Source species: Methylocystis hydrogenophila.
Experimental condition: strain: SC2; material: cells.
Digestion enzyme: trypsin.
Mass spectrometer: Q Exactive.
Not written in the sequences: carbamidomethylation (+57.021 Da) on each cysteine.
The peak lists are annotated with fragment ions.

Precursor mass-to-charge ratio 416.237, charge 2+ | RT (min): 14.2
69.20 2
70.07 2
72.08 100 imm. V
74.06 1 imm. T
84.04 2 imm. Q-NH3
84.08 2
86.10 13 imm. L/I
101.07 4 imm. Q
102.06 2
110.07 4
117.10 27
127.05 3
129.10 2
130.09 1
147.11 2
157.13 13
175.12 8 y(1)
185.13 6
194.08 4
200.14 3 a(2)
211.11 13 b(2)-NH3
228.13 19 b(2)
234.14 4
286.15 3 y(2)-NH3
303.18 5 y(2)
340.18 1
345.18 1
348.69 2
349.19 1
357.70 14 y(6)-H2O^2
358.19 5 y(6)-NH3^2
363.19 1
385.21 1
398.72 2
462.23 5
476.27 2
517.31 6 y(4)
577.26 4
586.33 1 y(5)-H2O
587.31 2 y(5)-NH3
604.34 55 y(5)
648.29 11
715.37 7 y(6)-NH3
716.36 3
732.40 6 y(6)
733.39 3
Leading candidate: VQSTLQR
Match probability: 98%
Other contenders: none found
Elemental formula: C34H62N12O12; Calculated monoisotopic mass: 830.4610 Da; Intensity explained: 70%; Cleavages seen: 5 of 6; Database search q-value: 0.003; Neutral mass: 830.459 Da; Order not shown by the fragments: T4-L5